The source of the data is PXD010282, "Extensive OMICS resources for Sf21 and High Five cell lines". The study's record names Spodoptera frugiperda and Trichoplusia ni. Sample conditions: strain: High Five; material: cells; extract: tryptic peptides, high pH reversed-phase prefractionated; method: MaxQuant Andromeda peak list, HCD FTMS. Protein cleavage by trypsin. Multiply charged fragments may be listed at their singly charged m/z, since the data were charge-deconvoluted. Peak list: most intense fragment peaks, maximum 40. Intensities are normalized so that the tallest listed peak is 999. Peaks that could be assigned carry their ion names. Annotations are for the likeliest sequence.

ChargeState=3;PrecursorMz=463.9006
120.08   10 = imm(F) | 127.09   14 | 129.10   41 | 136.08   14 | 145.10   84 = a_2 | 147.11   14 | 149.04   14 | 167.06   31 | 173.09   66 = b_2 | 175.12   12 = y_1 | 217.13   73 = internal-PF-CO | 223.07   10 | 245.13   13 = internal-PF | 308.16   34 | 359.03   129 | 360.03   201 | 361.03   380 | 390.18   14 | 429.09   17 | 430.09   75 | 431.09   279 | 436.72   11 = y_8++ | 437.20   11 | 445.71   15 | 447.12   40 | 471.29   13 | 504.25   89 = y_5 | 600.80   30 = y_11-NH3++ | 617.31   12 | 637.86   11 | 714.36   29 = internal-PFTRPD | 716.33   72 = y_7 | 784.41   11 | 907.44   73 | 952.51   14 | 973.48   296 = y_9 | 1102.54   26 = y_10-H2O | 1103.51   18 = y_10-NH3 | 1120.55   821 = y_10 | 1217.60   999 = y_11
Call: ATPFTRPDGSQGR
Confidence in the match: near certain, 99%
Modified residues: none
Elemental formula: C58H92N20O20
Calculated mass: 1388.6797 Da
Precursor mass error: +0.2 ppm
Bonds covered: 7 of 12
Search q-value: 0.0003
From protein: Smad nuclear-interacting protein 1-like isoform X1 (LOC113497945, A0A7E5VZ19)
Position in protein: 561-573
Species: Trichoplusia ni
Measured neutral mass: 1388.680 Da
Residues whose order the peaks leave open: A1-T2, P7-D8, G9-G12